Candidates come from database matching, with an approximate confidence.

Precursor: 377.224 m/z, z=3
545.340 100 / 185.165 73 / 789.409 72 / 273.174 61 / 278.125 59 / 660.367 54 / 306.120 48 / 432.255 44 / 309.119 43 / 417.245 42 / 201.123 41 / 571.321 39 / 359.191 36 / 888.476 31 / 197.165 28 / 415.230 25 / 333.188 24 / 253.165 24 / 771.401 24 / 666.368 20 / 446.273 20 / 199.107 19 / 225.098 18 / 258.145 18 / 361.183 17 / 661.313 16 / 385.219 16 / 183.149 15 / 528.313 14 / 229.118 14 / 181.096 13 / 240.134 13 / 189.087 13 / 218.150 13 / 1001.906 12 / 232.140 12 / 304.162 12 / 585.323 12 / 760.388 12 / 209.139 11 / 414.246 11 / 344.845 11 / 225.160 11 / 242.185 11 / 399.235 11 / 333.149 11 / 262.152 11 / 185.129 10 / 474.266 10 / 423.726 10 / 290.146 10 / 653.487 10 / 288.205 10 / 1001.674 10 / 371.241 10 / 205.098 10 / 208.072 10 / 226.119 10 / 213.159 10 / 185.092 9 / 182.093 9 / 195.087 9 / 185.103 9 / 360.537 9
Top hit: KLVEDIREK
ID confidence: 99%
Modified residues: none | Bond coverage: 5 of 8 | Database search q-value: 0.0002 | Protein: Signal recognition particle protein (ffh, Q8KD87) | Protein positions: 50-58 | Organism: Chlorobaculum tepidum
Assignments: b2-NH3 = 225.160, b2 = 242.185, y2-H2O = 258.145, y4++ = 273.174, DIR internal = 385.219, IRE internal = 399.235, y3-H2O = 414.246, y3-NH3 = 415.230, y3 = 432.255, y4-NH3 = 528.313, y4 = 545.340, b5 = 585.323, y5 = 660.367, y6-H2O = 771.401, y6 = 789.409, y7 = 888.476

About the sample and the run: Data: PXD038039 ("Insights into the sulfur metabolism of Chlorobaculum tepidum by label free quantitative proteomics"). Sample origin: Chlorobaculum tepidum TLS. The sample: material: whole cell lysate; time: 40 hours post incubation. Protease: trypsin. Fragmentation mode: HCD.